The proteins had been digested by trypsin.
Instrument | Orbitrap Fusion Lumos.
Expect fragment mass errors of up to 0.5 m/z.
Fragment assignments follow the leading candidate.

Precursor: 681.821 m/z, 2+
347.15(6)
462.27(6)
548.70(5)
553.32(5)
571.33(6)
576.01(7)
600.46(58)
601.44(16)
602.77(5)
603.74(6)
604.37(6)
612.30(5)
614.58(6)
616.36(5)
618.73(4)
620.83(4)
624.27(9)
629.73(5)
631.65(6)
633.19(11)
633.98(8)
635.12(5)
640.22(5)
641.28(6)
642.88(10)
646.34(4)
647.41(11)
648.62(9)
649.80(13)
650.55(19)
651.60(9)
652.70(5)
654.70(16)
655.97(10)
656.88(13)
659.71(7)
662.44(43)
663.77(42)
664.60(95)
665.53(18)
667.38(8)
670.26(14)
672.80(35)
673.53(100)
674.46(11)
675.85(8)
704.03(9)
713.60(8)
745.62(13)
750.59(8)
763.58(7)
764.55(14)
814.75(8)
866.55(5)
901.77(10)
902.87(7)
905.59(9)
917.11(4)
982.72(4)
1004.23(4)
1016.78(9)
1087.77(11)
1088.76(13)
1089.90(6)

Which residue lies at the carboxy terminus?
R = arginine.

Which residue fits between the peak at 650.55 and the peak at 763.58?
The separation is 113.03, consistent with leucine or isoleucine (L/I) at residue mass 113.08.

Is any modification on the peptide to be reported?
Affirmative: oxidation on M1.

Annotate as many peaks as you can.
600.46 -> y5 | 713.60 -> y6 +L | 814.75 -> y7 +T | 901.77 -> y8 +S | 1016.78 -> y9 +D | 1087.77 -> y10 +A | 462.27 -> b4 | 650.55 -> b6 +ST | 763.58 -> b7 +L | 745.62 -> b7-H2O | 672.80 -> precursor-H2O²⁺ | 601.44 -> y5 M+1 | 651.60 -> b6 M+1 | 902.87 -> y8 M+1

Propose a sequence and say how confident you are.
M(ox)QADSTLPEAQR [99%]